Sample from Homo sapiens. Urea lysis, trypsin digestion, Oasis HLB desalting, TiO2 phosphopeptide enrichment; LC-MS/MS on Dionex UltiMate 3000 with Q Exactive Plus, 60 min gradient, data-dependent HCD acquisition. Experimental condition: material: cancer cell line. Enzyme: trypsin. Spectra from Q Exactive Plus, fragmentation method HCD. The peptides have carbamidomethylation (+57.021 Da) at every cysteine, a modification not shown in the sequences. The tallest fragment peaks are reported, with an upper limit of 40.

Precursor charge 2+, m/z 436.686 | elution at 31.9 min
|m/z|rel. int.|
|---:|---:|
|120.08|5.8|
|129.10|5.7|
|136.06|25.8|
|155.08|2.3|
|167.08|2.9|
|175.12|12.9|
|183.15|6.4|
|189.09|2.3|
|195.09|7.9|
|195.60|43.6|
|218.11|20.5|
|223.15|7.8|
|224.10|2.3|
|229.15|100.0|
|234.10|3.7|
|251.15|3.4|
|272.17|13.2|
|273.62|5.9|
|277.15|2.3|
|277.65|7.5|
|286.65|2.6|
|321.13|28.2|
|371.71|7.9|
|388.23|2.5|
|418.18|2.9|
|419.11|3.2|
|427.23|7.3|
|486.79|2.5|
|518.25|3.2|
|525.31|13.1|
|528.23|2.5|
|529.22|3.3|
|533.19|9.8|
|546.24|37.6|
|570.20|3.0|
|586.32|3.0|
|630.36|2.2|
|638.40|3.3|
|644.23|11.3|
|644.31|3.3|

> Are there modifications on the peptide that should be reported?
Yes. Mods: phosphorylation on S4.

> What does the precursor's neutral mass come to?
A neutral mass of 871.357 Da follows from (m/z − 1.00728) × 2.

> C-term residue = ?
L/I, that is, leucine or isoleucine.

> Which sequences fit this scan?
HGGS(ph)PQPL
Conf.: near certain

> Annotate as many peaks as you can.
| m/z | ion |
|---|---|
| 229.15 | y2 |
| 546.24 | b6-H3PO4 |
| 321.13 | b4-H3PO4 |
| 644.23 | b6 |
| 195.09 | b2 |
| 273.62 | b6-H3PO4++ |
| 234.10 | b3-H2O |
| 419.11 | b4 |
| 418.18 | b5-H3PO4 |

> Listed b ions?
b2, b4 and b6.

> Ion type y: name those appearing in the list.
y2.

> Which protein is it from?
Serine/arginine repetitive matrix protein 2 (SRRM2, Q9UQ35), residues 374 to 381.

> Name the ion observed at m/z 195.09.
m/z: 195.09 | Ion: b2 | Description: the first 2 residues (HG), charge 1+